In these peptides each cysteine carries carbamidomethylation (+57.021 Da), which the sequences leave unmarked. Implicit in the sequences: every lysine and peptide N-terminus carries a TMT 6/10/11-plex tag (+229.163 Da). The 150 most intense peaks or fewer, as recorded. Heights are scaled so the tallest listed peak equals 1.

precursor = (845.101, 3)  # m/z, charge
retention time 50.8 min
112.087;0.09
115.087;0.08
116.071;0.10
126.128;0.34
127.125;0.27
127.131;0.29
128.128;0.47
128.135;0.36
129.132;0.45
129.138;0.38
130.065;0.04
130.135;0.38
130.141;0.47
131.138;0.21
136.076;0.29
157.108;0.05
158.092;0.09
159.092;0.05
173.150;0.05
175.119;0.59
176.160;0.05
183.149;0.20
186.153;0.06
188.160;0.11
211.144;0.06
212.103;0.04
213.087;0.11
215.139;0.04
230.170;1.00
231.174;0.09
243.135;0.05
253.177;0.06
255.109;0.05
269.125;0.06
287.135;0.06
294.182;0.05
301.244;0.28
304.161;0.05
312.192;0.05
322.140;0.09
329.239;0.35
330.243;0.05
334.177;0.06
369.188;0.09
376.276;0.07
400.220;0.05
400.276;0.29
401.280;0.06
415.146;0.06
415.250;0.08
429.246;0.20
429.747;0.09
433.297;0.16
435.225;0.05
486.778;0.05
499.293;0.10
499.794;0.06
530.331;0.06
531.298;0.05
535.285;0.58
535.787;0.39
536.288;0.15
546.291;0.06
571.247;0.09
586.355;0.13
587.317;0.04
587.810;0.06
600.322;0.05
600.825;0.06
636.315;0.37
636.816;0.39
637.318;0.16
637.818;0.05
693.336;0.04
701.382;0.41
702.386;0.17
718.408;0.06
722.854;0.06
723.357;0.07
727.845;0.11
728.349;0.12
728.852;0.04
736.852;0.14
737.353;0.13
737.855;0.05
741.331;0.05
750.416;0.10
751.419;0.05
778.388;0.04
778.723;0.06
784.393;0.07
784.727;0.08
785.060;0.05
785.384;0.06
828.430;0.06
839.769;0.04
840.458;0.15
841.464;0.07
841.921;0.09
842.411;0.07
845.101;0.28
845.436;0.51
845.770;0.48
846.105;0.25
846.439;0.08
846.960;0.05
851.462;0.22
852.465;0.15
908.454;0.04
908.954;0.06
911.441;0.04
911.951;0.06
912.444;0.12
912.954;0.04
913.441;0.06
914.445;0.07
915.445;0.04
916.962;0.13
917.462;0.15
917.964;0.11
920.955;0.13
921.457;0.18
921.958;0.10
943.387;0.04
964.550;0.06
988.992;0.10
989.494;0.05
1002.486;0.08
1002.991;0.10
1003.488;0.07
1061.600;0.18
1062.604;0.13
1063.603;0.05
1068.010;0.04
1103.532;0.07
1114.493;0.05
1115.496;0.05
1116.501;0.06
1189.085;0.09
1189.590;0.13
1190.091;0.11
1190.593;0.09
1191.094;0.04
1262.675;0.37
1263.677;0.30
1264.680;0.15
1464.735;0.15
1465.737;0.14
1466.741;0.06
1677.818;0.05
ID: VAWDRPDSDGGSPITGYLIER
Estimated probability: 99%
Elemental formula: C109[13C]4H174N29[15N]O36; Calculated monoisotopic mass: 2532.2812 Da; Explained intensity: 82%; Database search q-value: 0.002; Protein match: Titin (Ttn, A2ASS6); Location: 20899-20919; Taxon: Mus musculus; Observed mass: 2532.281 Da; Peptide ends: one end was not made by the enzyme; Stretches of unproven order: P6-D7, S8-D9
Peak assignments: imm(R-NH3) at 112.087; reporter at 126.128; reporter at 127.125; reporter at 127.131; reporter at 128.128; reporter at 128.135; reporter at 129.132; reporter at 129.138; reporter at 130.135; reporter at 130.141; reporter at 131.138; imm(Y) at 136.076; y1-H2O at 157.108; y1-NH3 at 158.092; imm(W) at 159.092; y1 at 175.119; internal-PI-CO at 183.149; internal-PI at 211.144; internal-PD at 213.087; internal-IT at 215.139; cleaved tag at 230.170; cleaved tag isotope at 231.174; internal-IE at 243.135; y2-NH3 at 287.135; internal-PIT-H2O at 294.182; a1 at 301.244; y2 at 304.161; internal-PIT at 312.192; internal-TGY at 322.140; b1 at 329.239; b1 isotope at 330.243; internal-GYL at 334.177; internal-DRP at 369.188; y3-NH3 at 400.220; b2 at 400.276; b2 isotope at 401.280; internal-PDSD at 415.146; b5 2+ at 429.246; b5 2+ isotope at 429.747; internal-ITGY at 435.225; y4 at 530.331; b7 2+ at 535.285; b7 2+ isotope at 535.787; b7 2+ 2nd isotope at 536.288; b3 at 586.355; b9 2+ at 636.315; b9 2+ isotope at 636.816; b9 2+ 2nd isotope at 637.318; b9 2+ 3rd isotope at 637.818; b11 2+ at 693.336; b4 at 701.382; b4 isotope at 702.386; b12-H2O 2+ at 727.845; b12-H2O 2+ isotope at 728.349; b12-H2O 2+ 2nd isotope at 728.852; b12 2+ at 736.852; b12 2+ isotope at 737.353; b12 2+ 2nd isotope at 737.855; y6 at 750.416; y6 isotope at 751.419; b13 2+ at 785.384; b5-NH3 at 840.458; b5-NH3 isotope at 841.464; b14 2+ at 841.921; prec 3+ at 845.101; prec 3+ isotope at 845.436; prec 3+ 2nd isotope at 845.770; prec 3+ 3rd isotope at 846.105; y7 at 851.462; y7 isotope at 852.465; y17-NH3 2+ at 908.454; y17-NH3 2+ isotope at 908.954; b16-H2O 2+ at 911.951; b16-NH3 2+ at 912.444; y17 2+ at 916.962; y17 2+ isotope at 917.462; y17 2+ 2nd isotope at 917.964; b16 2+ at 920.955; b16 2+ isotope at 921.457; b16 2+ 2nd isotope at 921.958; y8 at 964.550; b17 2+ at 1002.486; b17 2+ isotope at 1002.991; b17 2+ 2nd isotope at 1003.488; y9 at 1061.600; y9 isotope at 1062.604; y9 2nd isotope at 1063.603; y12 at 1262.675; y12 isotope at 1263.677; y12 2nd isotope at 1264.680; y14 at 1464.735; y14 isotope at 1465.737; y14 2nd isotope at 1466.741

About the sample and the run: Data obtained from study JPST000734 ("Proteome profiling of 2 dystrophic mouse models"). The sample was obtained from Mus musculus. Proteolysis: trypsin. The measurements used Q Exactive as the mass spectrometer and HCD for fragmentation.